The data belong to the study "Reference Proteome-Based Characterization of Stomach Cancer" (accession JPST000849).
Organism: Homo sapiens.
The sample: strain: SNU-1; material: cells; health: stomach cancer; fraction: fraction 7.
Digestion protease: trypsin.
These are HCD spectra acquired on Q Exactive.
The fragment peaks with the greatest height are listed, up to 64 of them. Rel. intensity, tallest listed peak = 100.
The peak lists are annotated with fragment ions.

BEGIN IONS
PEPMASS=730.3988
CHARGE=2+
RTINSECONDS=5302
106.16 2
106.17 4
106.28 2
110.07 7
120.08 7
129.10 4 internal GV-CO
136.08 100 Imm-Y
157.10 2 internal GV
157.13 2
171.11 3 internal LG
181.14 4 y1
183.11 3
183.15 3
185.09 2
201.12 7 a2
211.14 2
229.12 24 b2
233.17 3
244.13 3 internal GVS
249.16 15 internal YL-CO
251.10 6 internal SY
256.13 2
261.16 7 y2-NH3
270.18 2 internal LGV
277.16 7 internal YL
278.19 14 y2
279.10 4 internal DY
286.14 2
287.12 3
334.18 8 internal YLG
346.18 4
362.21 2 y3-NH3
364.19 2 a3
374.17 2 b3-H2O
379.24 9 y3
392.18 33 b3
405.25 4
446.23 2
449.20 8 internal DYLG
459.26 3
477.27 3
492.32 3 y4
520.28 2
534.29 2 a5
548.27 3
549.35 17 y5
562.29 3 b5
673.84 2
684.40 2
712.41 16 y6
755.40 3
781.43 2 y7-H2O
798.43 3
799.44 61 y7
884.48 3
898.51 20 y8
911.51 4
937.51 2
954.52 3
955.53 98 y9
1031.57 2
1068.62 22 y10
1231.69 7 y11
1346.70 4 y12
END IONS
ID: LDYLGVSYGLTPR[Label:13C(6)]
Posterior probability: 0.99
PTMs: a heavy SILAC label on R13; Formula: C61[13C]6H104N16O20; Monoisotopic mass: 1458.7814 Da; Share of listed intensity explained: 86%; Bonds covered: 12 of 12; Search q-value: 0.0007; Protein match: RNA cytidine acetyltransferase (NAT10, Q9H0A0); Protein positions: 706-718; Taxon: Homo sapiens